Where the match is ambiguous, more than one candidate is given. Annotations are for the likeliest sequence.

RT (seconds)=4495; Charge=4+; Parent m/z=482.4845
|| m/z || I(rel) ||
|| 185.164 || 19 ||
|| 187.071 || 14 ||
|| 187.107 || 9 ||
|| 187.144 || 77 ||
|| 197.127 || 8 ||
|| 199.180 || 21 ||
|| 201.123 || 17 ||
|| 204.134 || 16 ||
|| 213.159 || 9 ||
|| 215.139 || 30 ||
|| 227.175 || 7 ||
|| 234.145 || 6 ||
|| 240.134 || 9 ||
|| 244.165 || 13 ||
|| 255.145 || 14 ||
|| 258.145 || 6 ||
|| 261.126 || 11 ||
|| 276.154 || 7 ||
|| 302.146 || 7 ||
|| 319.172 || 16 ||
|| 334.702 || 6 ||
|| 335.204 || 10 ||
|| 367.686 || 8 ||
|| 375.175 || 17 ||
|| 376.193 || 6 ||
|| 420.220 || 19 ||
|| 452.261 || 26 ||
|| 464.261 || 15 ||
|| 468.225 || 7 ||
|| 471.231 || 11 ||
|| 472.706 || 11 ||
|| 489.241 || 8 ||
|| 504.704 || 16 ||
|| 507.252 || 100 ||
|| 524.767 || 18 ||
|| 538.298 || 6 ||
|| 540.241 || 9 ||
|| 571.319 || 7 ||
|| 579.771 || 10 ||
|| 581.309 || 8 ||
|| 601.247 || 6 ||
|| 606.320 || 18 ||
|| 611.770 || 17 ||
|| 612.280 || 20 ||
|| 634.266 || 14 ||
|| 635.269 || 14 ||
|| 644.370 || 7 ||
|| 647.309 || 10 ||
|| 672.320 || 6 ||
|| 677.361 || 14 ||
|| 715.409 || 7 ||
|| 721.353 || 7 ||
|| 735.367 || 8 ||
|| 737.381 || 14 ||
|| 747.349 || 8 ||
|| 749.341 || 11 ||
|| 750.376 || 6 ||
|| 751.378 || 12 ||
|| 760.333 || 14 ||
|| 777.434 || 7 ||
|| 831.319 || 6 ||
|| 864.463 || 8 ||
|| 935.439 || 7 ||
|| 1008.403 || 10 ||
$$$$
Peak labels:
| m/z | ion |
|---|---|
| 319.172 | y3 |
| 420.220 | y4 |
| 507.252 | y5 |
| 606.320 | y6 |
| 215.139 | b2 |
| 611.770 | b10(2+) |
| 302.146 | y3-NH3 |
| 489.241 | y5-H2O |
| 197.127 | b2-H2O |
| 187.144 | a2 |
| 601.247 | internal PHHDN |
Best hit: TLLM[+15.9949]M[+15.9949]PHHDNVVSTSGR (highly likely, 90%)
Matched intensity: 35% | Bond coverage: 6 of 16 | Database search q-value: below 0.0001 | Source protein: Large ribosomal subunit protein uL4 (rplD, Q8KAH3) | Neutral mass: 1925.909 Da | Residues whose order the peaks leave open: T1-L2, L3-N10, S15-R17

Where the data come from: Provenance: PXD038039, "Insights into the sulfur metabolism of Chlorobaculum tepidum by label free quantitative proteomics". Biological source: Chlorobaculum tepidum TLS. Experimental condition: material: whole cell lysate; time: 40 hours post incubation. For digestion, trypsin was used. Fragmentation | HCD.